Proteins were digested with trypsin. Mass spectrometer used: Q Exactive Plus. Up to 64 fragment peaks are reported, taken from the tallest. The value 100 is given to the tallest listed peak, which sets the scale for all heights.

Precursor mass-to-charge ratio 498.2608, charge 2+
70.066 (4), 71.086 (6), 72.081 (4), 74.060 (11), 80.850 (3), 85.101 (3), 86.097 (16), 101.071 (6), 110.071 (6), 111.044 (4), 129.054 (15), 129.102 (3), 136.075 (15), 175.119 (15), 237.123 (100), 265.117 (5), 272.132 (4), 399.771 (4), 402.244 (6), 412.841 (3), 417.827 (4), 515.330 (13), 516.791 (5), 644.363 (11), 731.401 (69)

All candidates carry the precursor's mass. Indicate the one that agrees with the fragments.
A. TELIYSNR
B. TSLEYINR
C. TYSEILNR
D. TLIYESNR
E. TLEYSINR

Best fit: C
How many b and y ions match? 1 for A, 2 for B, 6 for C, 1 for D and 2 for E.

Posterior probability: 99%
Assigned peaks: 175.119 y1; 402.244 y3; 515.330 y4; 644.363 y5; 731.401 y6; 265.117 b2; 272.132 y2-NH3; 74.060 a1; 237.123 a2; 86.097 Imm-L/I; 136.075 Imm-Y